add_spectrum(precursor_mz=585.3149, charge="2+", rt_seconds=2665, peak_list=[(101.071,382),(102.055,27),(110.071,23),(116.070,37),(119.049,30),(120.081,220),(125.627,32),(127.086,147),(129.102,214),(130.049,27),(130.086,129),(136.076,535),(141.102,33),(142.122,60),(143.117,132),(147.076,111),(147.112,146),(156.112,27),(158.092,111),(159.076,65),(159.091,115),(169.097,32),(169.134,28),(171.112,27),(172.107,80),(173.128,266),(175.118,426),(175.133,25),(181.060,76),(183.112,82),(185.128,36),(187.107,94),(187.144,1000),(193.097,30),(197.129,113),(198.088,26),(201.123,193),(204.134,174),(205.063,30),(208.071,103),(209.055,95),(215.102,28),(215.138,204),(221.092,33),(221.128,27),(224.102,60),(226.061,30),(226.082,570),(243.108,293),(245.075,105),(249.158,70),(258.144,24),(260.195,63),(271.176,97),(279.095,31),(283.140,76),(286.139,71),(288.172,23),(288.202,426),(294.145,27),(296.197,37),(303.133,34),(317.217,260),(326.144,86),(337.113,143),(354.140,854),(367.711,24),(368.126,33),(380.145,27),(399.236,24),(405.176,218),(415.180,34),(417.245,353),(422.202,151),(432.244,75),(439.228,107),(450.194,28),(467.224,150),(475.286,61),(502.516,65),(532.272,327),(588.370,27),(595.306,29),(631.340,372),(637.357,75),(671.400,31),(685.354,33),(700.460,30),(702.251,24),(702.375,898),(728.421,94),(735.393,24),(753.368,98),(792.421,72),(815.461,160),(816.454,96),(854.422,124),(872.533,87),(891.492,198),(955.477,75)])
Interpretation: TLYGM(+15.99)LNTLK
Match probability: 0.85
Competing matches: something else - 0.15
Calculated mass: 1168.6162 Da
Precursor error: -0.8 ppm
Backbone bonds with an ion: 7 of 9
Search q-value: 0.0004
Protein's organism: Homo sapiens
Neutral mass: 1168.615 Da
Assigned peaks: {"129.102": "y(1)-H2O", "130.086": "y(1)-NH3", "136.076": "Y immonium", "147.112": "y(1)", "187.144": "a(2)", "197.129": "b(2)-H2O", "215.138": "b(2)", "260.195": "y(2)", "475.286": "y(4)", "588.370": "y(5)", "631.340": "b(6)-CH4SO", "671.400": "y(6)-CH4SO", "728.421": "y(7)-CH4SO", "735.393": "y(6)", "792.421": "y(7)", "891.492": "y(8)-CH4SO", "955.477": "y(8)"}

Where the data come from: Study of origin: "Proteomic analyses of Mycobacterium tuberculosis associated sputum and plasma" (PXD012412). Species in the dataset: Mycobacterium tuberculosis and Homo sapiens. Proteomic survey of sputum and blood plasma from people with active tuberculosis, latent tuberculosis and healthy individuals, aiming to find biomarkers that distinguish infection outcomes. Recorded for this sample: extract: FASP tryptic digest. The proteins underwent trypsin digestion. Which instrument and fragmentation? Q Exactive and HCD.